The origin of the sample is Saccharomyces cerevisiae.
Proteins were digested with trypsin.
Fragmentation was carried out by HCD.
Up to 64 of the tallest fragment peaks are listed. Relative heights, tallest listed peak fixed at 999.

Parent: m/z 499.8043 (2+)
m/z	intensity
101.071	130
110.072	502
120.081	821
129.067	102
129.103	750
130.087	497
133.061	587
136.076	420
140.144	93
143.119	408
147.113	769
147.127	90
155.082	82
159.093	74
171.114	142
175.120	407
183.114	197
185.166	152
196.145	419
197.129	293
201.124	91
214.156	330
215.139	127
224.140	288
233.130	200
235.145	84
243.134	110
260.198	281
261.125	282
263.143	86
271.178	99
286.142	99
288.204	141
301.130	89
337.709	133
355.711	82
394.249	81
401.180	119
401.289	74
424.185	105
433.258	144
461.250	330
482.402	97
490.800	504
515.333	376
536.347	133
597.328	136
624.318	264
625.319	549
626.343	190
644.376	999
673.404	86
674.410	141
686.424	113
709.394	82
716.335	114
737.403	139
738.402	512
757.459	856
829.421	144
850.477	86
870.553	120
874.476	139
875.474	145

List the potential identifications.
QLIENLIR, 0.99

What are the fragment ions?
101.071 a1; 175.120 y1; 214.156 a2; 224.140 b2-H2O; 271.178 y2-NH3; 288.204 y2; 401.289 y3; 490.800 p-H2O++; 515.333 y4; 644.376 y5; 757.459 y6